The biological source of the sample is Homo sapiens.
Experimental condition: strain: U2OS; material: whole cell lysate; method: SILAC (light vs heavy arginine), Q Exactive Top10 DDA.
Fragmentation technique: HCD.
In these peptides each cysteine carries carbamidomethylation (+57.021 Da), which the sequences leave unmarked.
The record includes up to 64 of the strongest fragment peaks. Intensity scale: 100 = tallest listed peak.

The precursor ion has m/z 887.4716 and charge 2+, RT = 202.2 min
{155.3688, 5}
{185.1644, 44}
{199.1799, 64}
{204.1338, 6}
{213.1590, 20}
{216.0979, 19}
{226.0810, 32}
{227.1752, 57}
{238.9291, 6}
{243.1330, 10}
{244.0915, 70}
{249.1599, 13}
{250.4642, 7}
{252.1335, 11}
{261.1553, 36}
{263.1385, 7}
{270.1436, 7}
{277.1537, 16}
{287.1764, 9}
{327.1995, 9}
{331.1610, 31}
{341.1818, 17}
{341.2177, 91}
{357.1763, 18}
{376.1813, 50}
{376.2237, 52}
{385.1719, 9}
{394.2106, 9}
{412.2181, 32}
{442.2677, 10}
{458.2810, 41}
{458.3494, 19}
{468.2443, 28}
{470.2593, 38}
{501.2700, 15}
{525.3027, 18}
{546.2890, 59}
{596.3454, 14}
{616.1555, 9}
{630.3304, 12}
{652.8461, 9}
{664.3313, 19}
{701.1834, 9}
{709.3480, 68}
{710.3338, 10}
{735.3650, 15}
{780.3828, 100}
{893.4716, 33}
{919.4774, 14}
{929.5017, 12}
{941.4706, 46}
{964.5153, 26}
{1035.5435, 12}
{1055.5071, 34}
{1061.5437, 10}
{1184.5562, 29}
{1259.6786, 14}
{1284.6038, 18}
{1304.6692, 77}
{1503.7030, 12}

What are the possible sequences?
IINEPTAAAIAYGLDKGG, 99%

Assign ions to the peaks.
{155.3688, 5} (unknown)
{185.1644, 44} (unknown)
{199.1799, 64} (a(2))
{204.1338, 6} (unknown)
{213.1590, 20} (unknown)
{216.0979, 19} (int(NE-28))
{226.0810, 32} (int(NE-18))
{227.1752, 57} (b(2))
{238.9291, 6} (unknown)
{243.1330, 10} (unknown)
{244.0915, 70} (int(NE))
{249.1599, 13} (unknown)
{250.4642, 7} (unknown)
{252.1335, 11} (int(PTA-18))
{261.1553, 36} (y(3))
{263.1385, 7} (unknown)
{270.1436, 7} (int(PTA))
{277.1537, 16} (unknown)
{287.1764, 9} (unknown)
{327.1995, 9} (int(AAAI))
{331.1610, 31} (unknown)
{341.1818, 17} (int(PTAA))
{341.2177, 91} (b(3))
{357.1763, 18} (int(INE))
{376.1813, 50} (y(4))
{376.2237, 52} (unknown)
{385.1719, 9} (unknown)
{394.2106, 9} (unknown)
{412.2181, 32} (int(PTAAA))
{442.2677, 10} (a(4))
{458.2810, 41} (unknown)
{458.3494, 19} (unknown)
{468.2443, 28} (unknown)
{470.2593, 38} (b(4))
{501.2700, 15} (unknown)
{525.3027, 18} (int(PTAAAI))
{546.2890, 59} (y(6))
{596.3454, 14} (unknown)
{616.1555, 9} (unknown)
{630.3304, 12} (unknown)
{652.8461, 9} (y(14)^2)
{664.3313, 19} (unknown)
{701.1834, 9} (unknown)
{709.3480, 68} (y(7))
{710.3338, 10} (unknown)
{735.3650, 15} (unknown)
{780.3828, 100} (y(8))
{893.4716, 33} (y(9))
{919.4774, 14} (unknown)
{929.5017, 12} (unknown)
{941.4706, 46} (unknown)
{964.5153, 26} (y(10))
{1035.5435, 12} (y(11))
{1055.5071, 34} (unknown)
{1061.5437, 10} (unknown)
{1184.5562, 29} (unknown)
{1259.6786, 14} (unknown)
{1284.6038, 18} (unknown)
{1304.6692, 77} (y(14))
{1503.7030, 12} (unknown)

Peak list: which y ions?
y3, y4, y6, y7, y8, y9, y10, y11 and y14.